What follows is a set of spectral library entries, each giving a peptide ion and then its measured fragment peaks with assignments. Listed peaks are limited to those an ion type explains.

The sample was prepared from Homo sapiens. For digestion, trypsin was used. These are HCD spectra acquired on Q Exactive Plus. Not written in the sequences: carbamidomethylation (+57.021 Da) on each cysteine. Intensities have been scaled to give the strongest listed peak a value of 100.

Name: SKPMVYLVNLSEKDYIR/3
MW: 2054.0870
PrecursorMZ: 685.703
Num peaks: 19
136.076 100 imm. Y
175.119 45 y1
198.124 12 b2-H2O
216.135 28 b2
328.169 45 int. PMV
376.224 14 int. VYL
451.269 23 y3
491.232 19 int. PMVY
604.319 16 int. PMVYL
694.393 12 y5
756.908 19 y12 2+
806.442 21 y13 2+
910.465 38 y7
920.490 16 y15 2+
1023.550 16 y8
1137.592 42 y9
1236.662 30 y10
1349.749 17 y11
1512.806 14 y12
Match probability: 0.99